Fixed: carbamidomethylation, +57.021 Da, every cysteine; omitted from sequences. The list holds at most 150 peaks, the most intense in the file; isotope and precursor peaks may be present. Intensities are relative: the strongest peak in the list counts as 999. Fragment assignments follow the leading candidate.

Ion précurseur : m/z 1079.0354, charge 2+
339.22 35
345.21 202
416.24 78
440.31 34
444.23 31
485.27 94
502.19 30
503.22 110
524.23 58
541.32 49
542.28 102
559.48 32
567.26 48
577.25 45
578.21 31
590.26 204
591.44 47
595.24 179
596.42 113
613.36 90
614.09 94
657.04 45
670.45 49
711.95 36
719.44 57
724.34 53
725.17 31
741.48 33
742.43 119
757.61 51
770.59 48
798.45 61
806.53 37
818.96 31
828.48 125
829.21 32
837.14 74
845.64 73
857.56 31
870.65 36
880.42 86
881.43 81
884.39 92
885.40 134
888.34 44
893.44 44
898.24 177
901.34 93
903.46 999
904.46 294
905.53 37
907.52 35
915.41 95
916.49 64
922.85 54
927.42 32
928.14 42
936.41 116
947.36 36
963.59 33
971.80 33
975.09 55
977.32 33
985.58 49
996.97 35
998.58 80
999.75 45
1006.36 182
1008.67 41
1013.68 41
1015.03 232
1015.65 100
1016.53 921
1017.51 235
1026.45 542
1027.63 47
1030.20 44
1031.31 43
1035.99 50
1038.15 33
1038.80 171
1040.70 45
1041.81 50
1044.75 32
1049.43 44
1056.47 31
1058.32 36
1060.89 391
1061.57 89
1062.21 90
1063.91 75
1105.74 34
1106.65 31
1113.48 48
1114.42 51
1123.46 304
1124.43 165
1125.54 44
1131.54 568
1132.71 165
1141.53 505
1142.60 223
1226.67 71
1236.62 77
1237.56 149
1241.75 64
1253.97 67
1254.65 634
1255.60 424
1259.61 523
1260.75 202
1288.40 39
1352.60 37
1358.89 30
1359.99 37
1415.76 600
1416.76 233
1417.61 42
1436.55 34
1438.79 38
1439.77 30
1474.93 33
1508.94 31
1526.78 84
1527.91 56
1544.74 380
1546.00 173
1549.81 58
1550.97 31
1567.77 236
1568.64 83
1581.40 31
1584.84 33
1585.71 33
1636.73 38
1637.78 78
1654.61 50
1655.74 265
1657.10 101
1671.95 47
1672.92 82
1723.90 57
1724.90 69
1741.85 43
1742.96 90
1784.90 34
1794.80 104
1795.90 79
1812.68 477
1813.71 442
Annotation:
- 345.21: y3
- 416.24: y4
- 503.22: y5
- 590.26: y6
- 719.44: y7
- 903.46: y9
- 1016.53: y10
- 1131.54: y11
- 1259.61: y12
- 1415.76: y14
- 1544.74: y15
- 1672.92: y16
- 936.41: y18^2+
- 485.27: b5
- 613.36: b6
- 742.43: b7
- 1026.45: b10
- 1141.53: b11
- 1254.65: b12
- 1438.79: b14
- 1567.77: b15
- 1741.85: b17
- 885.40: y9-18
- 1526.78: y15-18
- 1655.74: y16-17
- 339.22: b4-18
- 595.24: b6-18
- 724.34: b7-18
- 880.42: b9-18
- 1123.46: b11-18
- 1236.62: b12-18
- 1237.56: b12-17
- 1549.81: b15-18
- 1636.73: b16-18
- 1637.78: b16-17
- 1723.90: b17-18
- 1794.80: b18-18
- 1226.67: a12
- 1784.90: a18
- 998.58: y10-18 or a10
- 591.44: y6 iso1
- 725.17: b7-18 iso1
- 904.46: y9 iso1
- 1017.51: y10 iso1
- 1027.63: b10 iso1
- 1124.43: b11-18 iso1
- 1132.71: y11 iso1
- 1142.60: b11 iso1
- 1255.60: b12 iso1
- 1260.75: y12 iso1
- 1416.76: y14 iso1
- 1439.77: b14 iso1
- 1527.91: y15-18 iso1
- 1550.97: b15-18 iso1
- 1568.64: b15 iso1
Top candidate: [Gln->pyro-Glu]-QSSAKQEGVKDLPSESSAPTK
Certainty: very high, 99%
Other possibilities: -
Mods: cyclisation to pyroglutamate on the N-terminus | Elemental formula: C90H149N25O36 | Calculated monoisotopic mass: 2156.0597 Da | Mass error: -1.6 ppm | Share of listed intensity explained: 63% | Bond coverage: 13 of 20 | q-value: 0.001 | Source protein: PDZ domain-containing protein 8 (Pdzd8, B9EJ80) | Position in protein: 643-663 | Observed mass: 2156.056 Da | Residues the ladder does not order: Q1-S3, A4-K5, G8-V9, P13-S14, P19-K21

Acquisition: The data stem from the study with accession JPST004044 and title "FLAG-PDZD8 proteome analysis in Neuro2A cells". Material from Mus musculus was analysed. Recorded for this sample: strain: Neuro2A; material: cells; extract: FLAG immunoprecipitate. Protease for the digest: trypsin. MS instrument: LTQ Orbitrap. Fragment tolerance: 0.5 m/z.